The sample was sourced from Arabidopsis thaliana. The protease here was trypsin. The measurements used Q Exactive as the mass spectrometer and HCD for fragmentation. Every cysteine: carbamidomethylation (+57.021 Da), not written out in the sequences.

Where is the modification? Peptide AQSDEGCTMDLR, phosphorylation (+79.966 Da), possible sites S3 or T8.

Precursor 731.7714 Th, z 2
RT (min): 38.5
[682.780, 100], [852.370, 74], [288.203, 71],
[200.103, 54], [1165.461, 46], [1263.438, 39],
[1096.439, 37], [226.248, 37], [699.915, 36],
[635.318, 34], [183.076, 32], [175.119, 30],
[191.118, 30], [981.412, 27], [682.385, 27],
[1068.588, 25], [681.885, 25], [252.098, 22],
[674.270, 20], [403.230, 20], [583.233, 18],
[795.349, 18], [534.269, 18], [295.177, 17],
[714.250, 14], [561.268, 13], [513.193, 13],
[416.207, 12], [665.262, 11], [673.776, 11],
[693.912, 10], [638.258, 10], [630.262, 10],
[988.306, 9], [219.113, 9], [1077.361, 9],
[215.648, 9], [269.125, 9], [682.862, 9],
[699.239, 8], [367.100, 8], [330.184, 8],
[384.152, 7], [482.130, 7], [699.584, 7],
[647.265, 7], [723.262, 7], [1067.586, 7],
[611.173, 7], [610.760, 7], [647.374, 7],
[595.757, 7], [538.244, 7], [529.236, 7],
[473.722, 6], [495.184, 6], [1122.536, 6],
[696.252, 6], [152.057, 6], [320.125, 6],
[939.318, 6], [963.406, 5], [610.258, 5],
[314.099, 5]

Position of the modification: S3. Written out: AQS[+79.9663]DEGCTMDLR. S3 fits y5 at 635.318, y7 at 852.370 and y9 at 1096.439; the alternative, T8, fails to.

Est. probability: 0.99
Ion assignments: precursor-H3PO4^2 = 682.780, y7 = 852.370, y2 = 288.203, b2 = 200.103, y10-H3PO4 = 1165.461, y10 = 1263.438, y9 = 1096.439, y5 = 635.318, b2-NH3 = 183.076, y1 = 175.119, y8 = 981.412, y3 = 403.230, y10-H3PO4^2 = 583.233, y6 = 795.349, y4 = 534.269, b5-H3PO4 = 513.193, b10-H3PO4 = 1077.361, b3-H3PO4 = 269.125, b3 = 367.100, b4-H3PO4 = 384.152, b4 = 482.130, y11-H3PO4^2 = 647.265, precursor-NH3^2 = 723.262, b5 = 611.173, y11^2 = 696.252, y8-H2O = 963.406